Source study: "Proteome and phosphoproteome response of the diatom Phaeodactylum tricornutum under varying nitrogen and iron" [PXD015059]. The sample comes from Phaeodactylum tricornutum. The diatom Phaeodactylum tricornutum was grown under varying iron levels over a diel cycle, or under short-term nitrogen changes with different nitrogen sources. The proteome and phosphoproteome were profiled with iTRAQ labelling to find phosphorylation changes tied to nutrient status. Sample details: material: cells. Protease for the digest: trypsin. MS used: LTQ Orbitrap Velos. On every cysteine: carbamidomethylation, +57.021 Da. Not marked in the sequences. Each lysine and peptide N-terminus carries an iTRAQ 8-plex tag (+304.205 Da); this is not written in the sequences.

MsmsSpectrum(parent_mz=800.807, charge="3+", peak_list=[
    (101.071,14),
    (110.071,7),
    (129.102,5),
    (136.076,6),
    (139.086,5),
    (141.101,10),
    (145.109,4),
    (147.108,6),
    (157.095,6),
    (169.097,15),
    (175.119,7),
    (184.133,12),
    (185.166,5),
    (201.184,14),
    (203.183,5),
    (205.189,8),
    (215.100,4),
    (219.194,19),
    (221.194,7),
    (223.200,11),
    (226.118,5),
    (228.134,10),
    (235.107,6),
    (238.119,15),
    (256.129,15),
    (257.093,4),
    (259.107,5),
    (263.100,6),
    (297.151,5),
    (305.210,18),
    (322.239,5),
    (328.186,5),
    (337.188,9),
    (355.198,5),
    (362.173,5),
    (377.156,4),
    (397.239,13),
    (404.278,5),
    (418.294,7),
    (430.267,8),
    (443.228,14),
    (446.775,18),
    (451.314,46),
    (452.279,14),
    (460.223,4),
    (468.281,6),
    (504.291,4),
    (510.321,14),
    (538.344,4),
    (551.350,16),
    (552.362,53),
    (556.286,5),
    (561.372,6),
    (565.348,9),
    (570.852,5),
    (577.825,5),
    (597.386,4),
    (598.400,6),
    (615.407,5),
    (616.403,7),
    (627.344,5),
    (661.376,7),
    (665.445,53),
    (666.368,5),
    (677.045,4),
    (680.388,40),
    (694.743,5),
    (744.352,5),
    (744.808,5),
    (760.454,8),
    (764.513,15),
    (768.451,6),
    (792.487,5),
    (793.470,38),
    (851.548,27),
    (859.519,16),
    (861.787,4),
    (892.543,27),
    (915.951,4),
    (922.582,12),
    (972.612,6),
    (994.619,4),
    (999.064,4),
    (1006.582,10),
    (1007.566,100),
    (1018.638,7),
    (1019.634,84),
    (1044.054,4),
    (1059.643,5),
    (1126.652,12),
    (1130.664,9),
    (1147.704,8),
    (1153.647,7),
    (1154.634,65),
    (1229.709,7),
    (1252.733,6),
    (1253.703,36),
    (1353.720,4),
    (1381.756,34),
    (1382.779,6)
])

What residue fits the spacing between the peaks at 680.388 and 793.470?
The spacing of 113.082 matches leucine or isoleucine (L/I), whose residue mass is 113.084.

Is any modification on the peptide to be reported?
None.

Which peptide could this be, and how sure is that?
FVELVDFVQPASVITK
Confidence: near certain, 99%

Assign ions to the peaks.
101.07: imm Q
141.10: PA-CO internal
169.10: PA internal
215.10: VD internal
226.12: QP internal
228.13: VQ internal
235.11: DF-CO internal
238.12: PAS-H2O internal
256.13: PAS internal
263.10: DF internal
305.21: tag ion
328.19: LVD internal
355.20: PASV internal
451.31: y1
452.28: b1
468.28: PASVI internal
510.32: y7²⁺
551.35: b2
552.36: y2
565.35: y8-H2O²⁺
665.45: y3
680.39: b3
764.51: y4
793.47: b4
851.55: y5
892.54: b5
922.58: y6
1007.57: b6
1019.63: y7
1130.66: y8-NH3
1154.63: b7
1253.70: b8
1381.76: b9

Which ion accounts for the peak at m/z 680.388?
Assignment for m/z 680.388: b3, i.e. the first 3 residues (FVE), charge 1+.

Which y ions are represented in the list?
y1, y2, y3, y4, y5, y6 and y7.